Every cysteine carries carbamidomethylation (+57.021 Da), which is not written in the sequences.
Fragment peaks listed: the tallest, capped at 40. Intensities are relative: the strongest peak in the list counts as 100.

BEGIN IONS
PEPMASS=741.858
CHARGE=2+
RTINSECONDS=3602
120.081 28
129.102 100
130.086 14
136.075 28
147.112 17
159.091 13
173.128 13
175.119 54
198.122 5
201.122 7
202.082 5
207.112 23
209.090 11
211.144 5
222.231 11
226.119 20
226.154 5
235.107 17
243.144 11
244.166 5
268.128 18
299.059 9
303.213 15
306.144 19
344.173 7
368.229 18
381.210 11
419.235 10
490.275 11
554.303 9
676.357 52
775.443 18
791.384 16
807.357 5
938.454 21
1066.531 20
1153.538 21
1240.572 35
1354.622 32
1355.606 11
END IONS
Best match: KNSSQFDWALMR, probability 0.99
Modified residues: none
Monoisotopic mass: 1481.7085 Da
Explained intensity: 44%
Protein match: Leucine-rich PPR motif-containing protein, mitochondrial (Lrpprc, Q6PB66)
Species: Mus musculus
Neutral mass: 1481.701 Da
Residues the ladder does not order: S4-Q5, L10-M11
Labelled peaks:
175.119  y1
419.235  y3
490.275  y4
676.357  y5
791.384  y6
938.454  y7
1153.538  y9
1240.572  y10
1354.622  y11
243.144  b2
807.357  b7
226.119  b2-NH3
202.082  internal-NS
120.081  imm(F)
159.091  imm(W)

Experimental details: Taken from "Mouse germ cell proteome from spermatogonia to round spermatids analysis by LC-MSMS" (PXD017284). Sample species: Mus musculus. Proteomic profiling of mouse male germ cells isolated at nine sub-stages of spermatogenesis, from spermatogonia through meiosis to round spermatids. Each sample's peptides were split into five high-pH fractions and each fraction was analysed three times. The sample: material: male germ cells; fraction: fraction 5. The digestion used trypsin. Recorded with HCD fragmentation (instrument: Q Exactive HF).